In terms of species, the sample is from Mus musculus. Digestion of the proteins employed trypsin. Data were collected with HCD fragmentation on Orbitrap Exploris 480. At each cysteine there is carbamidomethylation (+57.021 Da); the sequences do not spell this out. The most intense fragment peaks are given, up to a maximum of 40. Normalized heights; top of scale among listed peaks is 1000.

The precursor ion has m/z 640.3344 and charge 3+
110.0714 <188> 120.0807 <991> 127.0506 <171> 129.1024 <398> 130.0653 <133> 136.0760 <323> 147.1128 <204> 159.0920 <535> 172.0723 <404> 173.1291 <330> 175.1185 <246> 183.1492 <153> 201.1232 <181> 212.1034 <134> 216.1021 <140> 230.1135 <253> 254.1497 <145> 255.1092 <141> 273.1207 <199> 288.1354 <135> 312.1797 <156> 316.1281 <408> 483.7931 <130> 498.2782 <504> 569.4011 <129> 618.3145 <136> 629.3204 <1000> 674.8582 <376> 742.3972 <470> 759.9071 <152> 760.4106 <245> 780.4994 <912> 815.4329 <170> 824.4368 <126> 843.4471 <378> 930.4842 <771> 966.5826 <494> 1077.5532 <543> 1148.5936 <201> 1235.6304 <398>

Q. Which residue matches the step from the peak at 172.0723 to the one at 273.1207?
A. A difference of 101.0484 is observed; it matches threonine (T), residue mass 101.0477.

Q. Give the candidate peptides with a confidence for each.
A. GNTQGIISAFSTIMSVHR - 99%

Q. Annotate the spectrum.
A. 629.32: y5+, 120.08: immonium F, 930.48: y8+, 1077.55: y9+, 498.28: y4+, 742.40: y6+, 172.07: b2+, 1235.63: y11+, 843.45: y7+, 674.86: y12++, 173.13: int(IS-CO), 230.11: int(TQ), 175.12: y1+, 760.41: y14++ isotope, 1148.59: y10+, 273.12: b3+, 110.07: immonium H, 201.12: int(IS), 815.43: y15-NH3++, 312.18: y2+, 759.91: y14++, 255.11: b3-H2O+, 618.31: y11++, 212.10: int(TQ-H2O), 824.44: b9-H2O+

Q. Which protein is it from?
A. ATP synthase peripheral stalk subunit OSCP, mitochondrial (Atp5po, Q9DB20), residues 119 to 136.

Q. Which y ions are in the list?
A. y1, y2, y4, y5, y6, y7, y8, y9, y10, y11, y12 and y14.

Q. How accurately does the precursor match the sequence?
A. The calculated m/z comes out at 640.3316, for an error of +4.3 ppm.

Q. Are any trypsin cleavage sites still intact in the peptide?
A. There are none.